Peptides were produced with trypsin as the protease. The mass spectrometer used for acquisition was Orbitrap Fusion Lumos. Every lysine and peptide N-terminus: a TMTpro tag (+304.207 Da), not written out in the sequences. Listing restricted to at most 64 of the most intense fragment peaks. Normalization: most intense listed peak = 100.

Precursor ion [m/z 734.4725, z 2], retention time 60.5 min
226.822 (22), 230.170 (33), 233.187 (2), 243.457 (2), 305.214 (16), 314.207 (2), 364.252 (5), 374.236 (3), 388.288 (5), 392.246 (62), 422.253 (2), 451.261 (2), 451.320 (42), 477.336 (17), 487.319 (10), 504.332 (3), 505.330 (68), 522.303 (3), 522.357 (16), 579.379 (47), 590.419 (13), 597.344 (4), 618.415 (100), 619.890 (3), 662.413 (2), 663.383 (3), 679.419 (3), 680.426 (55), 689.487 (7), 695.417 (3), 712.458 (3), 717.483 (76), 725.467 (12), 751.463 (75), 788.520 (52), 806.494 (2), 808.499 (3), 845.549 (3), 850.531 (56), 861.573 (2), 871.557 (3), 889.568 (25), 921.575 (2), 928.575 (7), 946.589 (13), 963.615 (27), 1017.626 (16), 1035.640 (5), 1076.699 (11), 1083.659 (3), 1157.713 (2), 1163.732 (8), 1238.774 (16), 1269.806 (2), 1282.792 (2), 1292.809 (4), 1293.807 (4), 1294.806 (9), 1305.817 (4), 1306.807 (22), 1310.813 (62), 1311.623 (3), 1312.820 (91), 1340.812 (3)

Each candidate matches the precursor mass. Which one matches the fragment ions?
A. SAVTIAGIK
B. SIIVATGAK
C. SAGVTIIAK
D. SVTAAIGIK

Option B, SIIVATGAK.

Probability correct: 99%
What each peak is:
305.214 intact tag
364.252 a1
392.246 b1
451.320 y1
477.336 a2
487.319 b2-H2O
505.330 b2
522.357 y2
579.379 y3
590.419 a3
618.415 b3
662.413 y4-H2O
680.426 y4
689.487 a4
717.483 b4
725.467 parent-H2O++
751.463 y5
788.520 b5
850.531 y6
861.573 a6
871.557 b6-H2O
889.568 b6
928.575 b7-H2O
946.589 b7
963.615 y7
1017.626 b8
1076.699 y8